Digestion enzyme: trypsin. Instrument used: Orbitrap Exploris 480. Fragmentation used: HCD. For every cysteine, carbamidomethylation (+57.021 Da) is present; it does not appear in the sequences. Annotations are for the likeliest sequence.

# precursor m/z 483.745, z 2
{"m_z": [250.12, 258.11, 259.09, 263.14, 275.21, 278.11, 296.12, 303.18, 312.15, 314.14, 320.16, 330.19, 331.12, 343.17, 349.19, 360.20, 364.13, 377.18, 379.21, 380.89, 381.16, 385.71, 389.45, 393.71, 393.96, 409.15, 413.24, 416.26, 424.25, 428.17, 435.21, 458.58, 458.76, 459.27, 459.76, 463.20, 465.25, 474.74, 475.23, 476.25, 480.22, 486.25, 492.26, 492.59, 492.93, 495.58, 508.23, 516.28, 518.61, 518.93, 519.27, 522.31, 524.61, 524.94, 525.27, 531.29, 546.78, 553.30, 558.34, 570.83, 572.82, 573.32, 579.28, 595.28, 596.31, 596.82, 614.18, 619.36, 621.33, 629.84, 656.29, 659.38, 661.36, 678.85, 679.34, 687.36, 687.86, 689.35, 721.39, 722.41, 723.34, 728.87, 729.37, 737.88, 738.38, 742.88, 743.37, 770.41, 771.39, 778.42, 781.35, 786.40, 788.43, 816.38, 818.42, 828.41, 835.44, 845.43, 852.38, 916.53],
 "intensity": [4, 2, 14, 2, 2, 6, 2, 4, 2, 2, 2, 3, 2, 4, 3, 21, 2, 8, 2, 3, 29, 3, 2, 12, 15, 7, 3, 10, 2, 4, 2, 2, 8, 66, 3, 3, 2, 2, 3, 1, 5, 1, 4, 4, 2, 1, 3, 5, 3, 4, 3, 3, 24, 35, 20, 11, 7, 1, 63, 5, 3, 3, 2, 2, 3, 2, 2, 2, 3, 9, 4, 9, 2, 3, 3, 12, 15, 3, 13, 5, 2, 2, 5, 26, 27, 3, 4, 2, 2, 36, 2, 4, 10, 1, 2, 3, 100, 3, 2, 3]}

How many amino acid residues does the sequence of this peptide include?
A total of 9 residues.

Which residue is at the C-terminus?
R (arginine).

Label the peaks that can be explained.
278.11  internal GGY
320.16  internal GYV
343.17  y3-NH3
360.20  y3
377.18  internal GGYV
381.16  a4
409.15  b4
459.27  y4
474.74  precursor-H2O 2+
475.23  precursor-NH3 2+
480.22  a5
508.23  b5
558.34  y5
778.42  y7
818.42  y8-NH3
835.44  y8

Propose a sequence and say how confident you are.
MGGYVVQGR
Probability correct: 0.99
Probably mixed in: EEVPTDNLDKEKDIQR [z=4] - b2 259.09, y2 303.18, y3 416.26, y4 531.29, y5 659.38, y6 788.43